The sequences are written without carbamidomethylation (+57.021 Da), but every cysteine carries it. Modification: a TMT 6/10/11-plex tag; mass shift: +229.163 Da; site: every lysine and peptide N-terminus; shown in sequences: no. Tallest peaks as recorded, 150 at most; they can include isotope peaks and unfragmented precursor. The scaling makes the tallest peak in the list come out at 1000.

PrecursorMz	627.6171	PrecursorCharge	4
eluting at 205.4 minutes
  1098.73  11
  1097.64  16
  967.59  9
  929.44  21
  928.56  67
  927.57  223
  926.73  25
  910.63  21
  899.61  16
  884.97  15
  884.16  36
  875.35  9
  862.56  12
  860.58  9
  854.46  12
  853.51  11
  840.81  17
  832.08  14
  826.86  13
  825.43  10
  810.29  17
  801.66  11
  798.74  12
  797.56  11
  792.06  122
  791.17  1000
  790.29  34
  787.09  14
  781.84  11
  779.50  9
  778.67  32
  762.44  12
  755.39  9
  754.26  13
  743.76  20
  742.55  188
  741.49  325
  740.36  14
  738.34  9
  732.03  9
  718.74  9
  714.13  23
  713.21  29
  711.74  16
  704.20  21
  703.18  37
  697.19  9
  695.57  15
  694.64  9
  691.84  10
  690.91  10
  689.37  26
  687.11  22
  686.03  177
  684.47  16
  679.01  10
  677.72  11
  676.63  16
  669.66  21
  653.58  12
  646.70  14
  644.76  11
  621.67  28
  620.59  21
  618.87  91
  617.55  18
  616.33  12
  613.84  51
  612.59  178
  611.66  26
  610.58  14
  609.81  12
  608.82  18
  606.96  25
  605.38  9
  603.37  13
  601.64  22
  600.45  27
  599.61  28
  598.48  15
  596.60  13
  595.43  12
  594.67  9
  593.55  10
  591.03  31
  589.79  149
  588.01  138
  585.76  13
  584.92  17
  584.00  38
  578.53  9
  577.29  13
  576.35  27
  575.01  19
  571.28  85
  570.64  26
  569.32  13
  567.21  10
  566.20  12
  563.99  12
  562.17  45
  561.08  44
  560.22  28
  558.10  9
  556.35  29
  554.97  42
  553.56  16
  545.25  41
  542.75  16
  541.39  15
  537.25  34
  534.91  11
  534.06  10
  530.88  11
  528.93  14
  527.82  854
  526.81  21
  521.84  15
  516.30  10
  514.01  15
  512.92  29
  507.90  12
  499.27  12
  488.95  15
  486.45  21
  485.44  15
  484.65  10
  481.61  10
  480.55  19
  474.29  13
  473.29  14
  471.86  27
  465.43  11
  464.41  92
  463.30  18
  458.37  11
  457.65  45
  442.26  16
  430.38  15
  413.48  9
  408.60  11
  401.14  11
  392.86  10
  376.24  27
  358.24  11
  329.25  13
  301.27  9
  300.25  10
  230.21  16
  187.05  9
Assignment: VLGELWPLFGGHLTKPER
Estimated probability: 99%
Elemental formula: C113[13C]8H189N27[15N]2O28
Monoisotopic mass: 2506.4466 Da
Explained intensity: 51%
Cleavages seen: 4 of 17
Source protein: ATP-binding cassette sub-family D member 3 (Abcd3, P16970)
Residues: 485-502
Species: Rattus norvegicus
Precursor neutral mass: 2506.439 Da
Interpreted peaks: [(464.41, "b6++"), (527.82, "y12+++"), (589.79, "y13+++"), (612.59, "y9++"), (686.03, "y10++"), (741.49, "b5"), (791.17, "y12++"), (884.16, "y13++"), (927.57, "b6"), (928.56, "b6 isotope")]

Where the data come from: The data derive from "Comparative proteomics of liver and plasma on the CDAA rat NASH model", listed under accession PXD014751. Organism(s): Rattus norvegicus. Recorded for this sample: strain: Han Wistar (RjHan:WI); time: 12 weeks on diet; diet: CDAA and CSAA animals mixed in one TMT plex. Digestion protease: trypsin. The instrument in this experiment was Orbitrap Fusion Lumos; ions were fragmented by CID. Fragment m/z values are accurate only to about 0.5.